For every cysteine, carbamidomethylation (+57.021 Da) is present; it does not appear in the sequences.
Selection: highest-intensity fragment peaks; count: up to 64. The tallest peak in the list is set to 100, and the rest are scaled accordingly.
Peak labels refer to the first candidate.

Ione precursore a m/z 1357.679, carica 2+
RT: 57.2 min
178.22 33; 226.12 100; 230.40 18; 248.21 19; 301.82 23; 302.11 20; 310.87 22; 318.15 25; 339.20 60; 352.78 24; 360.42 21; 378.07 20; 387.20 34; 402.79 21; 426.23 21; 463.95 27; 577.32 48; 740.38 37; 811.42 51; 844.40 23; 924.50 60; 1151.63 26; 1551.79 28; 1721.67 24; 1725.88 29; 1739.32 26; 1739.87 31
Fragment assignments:
internal-PQL 339.20
internal-PQLS 426.23
y5 577.32
y6 740.38
y7 811.42
b8-H2O 844.40
y8 924.50
y10 1151.63
y14 1551.79
y16 1739.87
Suggested sequence: AVMTSFPQLSTGDIDNIIAYTSE(+14.02)VK
Confidence in the match: outside chance
Observed mass: 2713.343 Da

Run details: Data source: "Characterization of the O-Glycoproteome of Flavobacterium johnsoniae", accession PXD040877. Species of origin: Flavobacterium johnsoniae UW101. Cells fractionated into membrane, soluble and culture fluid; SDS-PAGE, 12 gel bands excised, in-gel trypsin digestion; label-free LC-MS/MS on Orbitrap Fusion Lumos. Conditions of this sample: strain: UW101; extract: SDS-PAGE gel bands, trypsin digest. The protease here was trypsin. These spectra were measured on Orbitrap Fusion Lumos.